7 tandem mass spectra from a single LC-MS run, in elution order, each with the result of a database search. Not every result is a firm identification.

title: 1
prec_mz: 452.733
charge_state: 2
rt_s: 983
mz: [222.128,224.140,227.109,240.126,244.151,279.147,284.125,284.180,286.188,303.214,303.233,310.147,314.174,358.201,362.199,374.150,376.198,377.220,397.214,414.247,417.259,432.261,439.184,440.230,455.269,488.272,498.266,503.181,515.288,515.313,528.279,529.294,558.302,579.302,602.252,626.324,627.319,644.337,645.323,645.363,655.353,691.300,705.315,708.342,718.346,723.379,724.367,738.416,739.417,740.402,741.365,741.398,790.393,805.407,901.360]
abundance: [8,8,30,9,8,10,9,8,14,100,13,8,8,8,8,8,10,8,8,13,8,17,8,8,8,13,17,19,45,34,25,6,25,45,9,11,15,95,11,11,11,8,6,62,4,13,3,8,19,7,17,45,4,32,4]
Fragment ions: y2 = 303.214 | y3 = 432.261 | y6 = 741.398 | b5 = 602.252 | y2-NH3 = 286.188 | y3-H2O = 414.247 | y6-H2O = 723.379 | y6-NH3 = 724.367 | y6-H2O++ = 362.199
Putative IDs: {"YATHERK": "tentative, 40%", "VC(cam)NVERK": "doubtful, 10%", "none of these": "tentative, 50%"}

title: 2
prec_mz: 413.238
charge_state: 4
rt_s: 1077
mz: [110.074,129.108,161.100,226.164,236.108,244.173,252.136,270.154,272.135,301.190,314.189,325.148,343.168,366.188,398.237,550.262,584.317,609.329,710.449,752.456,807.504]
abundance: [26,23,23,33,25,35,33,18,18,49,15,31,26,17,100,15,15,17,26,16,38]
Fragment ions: y3 = 301.190 | y4 = 398.237 | y7 = 710.449 | y8 = 807.504 | PGP internal = 252.136
Putative IDs: {"TSPSKPSSAPALKPGPK": "fairly confident, 90%"}
Modifications: none
Elemental formula: C73H124N20O23

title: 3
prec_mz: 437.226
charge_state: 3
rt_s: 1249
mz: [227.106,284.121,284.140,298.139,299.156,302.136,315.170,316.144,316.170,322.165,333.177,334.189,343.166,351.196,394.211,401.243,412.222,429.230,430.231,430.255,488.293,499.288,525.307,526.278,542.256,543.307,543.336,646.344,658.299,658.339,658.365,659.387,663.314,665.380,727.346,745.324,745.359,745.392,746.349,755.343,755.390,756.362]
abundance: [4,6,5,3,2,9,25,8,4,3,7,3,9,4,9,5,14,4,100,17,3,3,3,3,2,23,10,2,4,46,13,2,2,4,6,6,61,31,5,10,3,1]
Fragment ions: y3 = 333.177 | y4 = 430.231 | y5 = 543.307 | y6 = 658.339 | b2 = 227.106 | y3-H2O = 315.170 | y3-NH3 = 316.144 | y4-H2O = 412.222 | y5-H2O = 525.307 | y5-NH3 = 526.278
Putative IDs: {"(ac)-PSSQPIDIPDAK": "fairly confident, 90%"}
Modifications: acetylation on the N-terminus
Elemental formula: C57H92N14O21

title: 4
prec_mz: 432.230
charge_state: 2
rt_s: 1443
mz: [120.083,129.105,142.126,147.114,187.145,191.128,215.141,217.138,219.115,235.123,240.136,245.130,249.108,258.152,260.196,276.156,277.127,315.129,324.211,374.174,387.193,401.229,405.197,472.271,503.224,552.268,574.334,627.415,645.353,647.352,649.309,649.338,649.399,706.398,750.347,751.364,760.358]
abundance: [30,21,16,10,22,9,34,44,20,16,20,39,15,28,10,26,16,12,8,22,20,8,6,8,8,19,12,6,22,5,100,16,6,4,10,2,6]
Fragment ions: y1 = 147.114 | y2 = 276.156 | y3 = 405.197 | y4 = 552.268 | y5 = 649.309 | b2 = 215.141 | y3-H2O = 387.193 | a2 = 187.145 | PFE internal = 374.174 | Imm-F = 120.083
Putative IDs: {"ITPFEEK": "leaning, 80%", "none of these": "doubtful, 20%"}

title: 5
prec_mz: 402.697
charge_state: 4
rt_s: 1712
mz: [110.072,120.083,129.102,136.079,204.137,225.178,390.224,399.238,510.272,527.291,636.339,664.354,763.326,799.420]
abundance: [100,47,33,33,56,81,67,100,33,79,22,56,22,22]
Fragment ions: y2 = 204.137 | b3 = 399.238 | b4 = 527.291 | b5 = 664.354 | y1-H2O = 129.102 | y6-H2O = 763.326 | b4-NH3 = 510.272 | Imm-H = 110.072 | Imm-F = 120.083 | Imm-Y = 136.079
Putative IDs: {"RIEQHYFEDWGK": "fairly confident, 90%"}
Modifications: none
Elemental formula: C74H102N20O21

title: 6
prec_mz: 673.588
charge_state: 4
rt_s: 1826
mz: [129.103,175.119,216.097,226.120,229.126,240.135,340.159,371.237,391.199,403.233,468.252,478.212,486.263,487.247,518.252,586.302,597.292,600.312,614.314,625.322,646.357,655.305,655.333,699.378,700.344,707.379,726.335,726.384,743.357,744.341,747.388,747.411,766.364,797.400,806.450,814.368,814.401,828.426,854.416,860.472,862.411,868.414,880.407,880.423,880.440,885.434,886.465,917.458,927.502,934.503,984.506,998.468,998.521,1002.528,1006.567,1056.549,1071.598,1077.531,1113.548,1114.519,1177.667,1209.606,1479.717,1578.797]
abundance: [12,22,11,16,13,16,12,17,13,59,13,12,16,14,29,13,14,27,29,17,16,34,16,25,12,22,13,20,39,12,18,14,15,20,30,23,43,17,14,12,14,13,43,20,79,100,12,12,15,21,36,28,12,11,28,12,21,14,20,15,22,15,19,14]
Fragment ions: y1 = 175.119 | y3 = 403.233 | y4 = 518.252 | y5 = 655.305 | y7 = 880.423 | y12 = 1479.717 | y13 = 1578.797 | y14++ = 854.416 | b4 = 486.263 | b5 = 614.314 | b6 = 743.357 | b7 = 814.401 | b8 = 885.434 | b9 = 984.506 | b10 = 1113.548 | y7-H2O = 862.411 | b2-H2O = 240.135 | b4-H2O = 468.252 | b5-NH3 = 597.292 | b6-NH3 = 726.335 | b8-NH3 = 868.414 | SQ internal = 216.097 | PQ internal = 226.120
Putative IDs: {"KEIDQEAAVEVSQLRDPQHDLDR": "confident, 99%"}
Modifications: none
Elemental formula: C112H183N35O42

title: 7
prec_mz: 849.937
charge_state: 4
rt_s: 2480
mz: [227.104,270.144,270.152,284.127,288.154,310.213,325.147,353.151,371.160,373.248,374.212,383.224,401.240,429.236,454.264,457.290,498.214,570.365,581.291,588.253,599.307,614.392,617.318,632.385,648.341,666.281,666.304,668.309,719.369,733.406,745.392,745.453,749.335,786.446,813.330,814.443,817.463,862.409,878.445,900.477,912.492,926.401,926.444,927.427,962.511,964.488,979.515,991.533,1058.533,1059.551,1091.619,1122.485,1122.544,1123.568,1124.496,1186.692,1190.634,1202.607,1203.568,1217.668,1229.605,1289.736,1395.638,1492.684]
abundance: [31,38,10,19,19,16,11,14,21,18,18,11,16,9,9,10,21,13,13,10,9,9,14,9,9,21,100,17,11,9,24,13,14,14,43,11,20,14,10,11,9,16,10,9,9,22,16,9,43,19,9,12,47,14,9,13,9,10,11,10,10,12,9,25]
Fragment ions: y3 = 498.214 | y5 = 666.304 | y6 = 813.330 | y9 = 1122.544 | y12 = 1395.638 | y13 = 1492.684 | b3 = 288.154 | b4 = 401.240 | b6 = 617.318 | b11 = 1186.692 | y5-NH3++ = 325.147 | y11-CH4SO = 1202.607 | b3-H2O = 270.144 | b4-H2O = 383.224 | b6-H2O = 599.307 | PEG internal = 284.127 | PVL internal = 310.213 | VLSE internal = 429.236 | PVLFL internal = 570.365
Putative IDs: {"STVLSEPVLFLKPSTAYAPEGSPVLM(ox)PAYC(cam)R": "fairly confident, 90%"}
Modifications: oxidation on M26 and carbamidomethylation on C30
Elemental formula: C154H242N36O46S2

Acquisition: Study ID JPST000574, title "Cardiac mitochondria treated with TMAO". Species sampled: Mus musculus. Cardiac mitochondrial fractions; SDS-PAGE lanes cut into 7 sections, in-gel trypsin digestion; nano-LC (ChromeXP C18 chip, trap and elute, 40 min gradient) coupled to TripleTOF 5600+ via nano-ESI, duplicate injections. Sample conditions: run type: fraction series; material: cardiac mitochondria; extract: SDS-PAGE in-gel tryptic digest. Cleavage enzyme: trypsin. What were the spectra measured on? TripleTOF 5600.